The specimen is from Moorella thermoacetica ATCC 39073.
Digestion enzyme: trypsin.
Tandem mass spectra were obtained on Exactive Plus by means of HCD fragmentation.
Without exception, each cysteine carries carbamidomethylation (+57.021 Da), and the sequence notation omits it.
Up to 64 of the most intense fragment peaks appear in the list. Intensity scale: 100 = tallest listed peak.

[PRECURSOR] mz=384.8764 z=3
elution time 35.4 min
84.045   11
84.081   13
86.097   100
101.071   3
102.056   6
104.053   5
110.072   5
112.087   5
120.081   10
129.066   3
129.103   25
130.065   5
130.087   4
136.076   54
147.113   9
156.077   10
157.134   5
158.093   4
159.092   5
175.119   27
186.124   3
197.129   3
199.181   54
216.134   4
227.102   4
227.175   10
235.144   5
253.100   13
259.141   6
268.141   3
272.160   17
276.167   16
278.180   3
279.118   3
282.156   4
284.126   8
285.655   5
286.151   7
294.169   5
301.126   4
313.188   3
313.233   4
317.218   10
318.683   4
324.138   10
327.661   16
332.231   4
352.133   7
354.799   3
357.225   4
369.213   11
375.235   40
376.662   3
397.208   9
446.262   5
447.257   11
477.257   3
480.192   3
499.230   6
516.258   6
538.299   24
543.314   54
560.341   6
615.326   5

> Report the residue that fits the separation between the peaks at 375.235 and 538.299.
Observed 163.064, residue mass 163.063, matched to tyrosine (Y).

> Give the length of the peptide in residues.
Residue count: 9.

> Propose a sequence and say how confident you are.
SKWNVYVTR
Confidence: very high, 99%
Alternatives: none

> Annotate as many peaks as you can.
84.081 imm K-NH3; 112.087 imm R-NH3; 136.076 imm Y; 158.093 y1-NH3; 159.092 imm W; 175.119 y1; 216.134 b2; 259.141 y2-NH3; 276.167 y2; 357.225 y3-H2O; 375.235 y3; 499.230 b4-NH3; 516.258 b4; 538.299 y4; 615.326 b5

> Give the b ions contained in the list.
b2, b4 and b5.

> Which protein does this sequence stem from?
D-isomer specific 2-hydroxyacid dehydrogenase, NAD-binding protein (Moth_1954, Q2RH37), residues 2 to 10; it is shared, with other genes numbering 1.

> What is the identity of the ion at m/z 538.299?
The annotation at m/z 538.299 is y4, which stands for the last 4 residues (YVTR), charge 1+.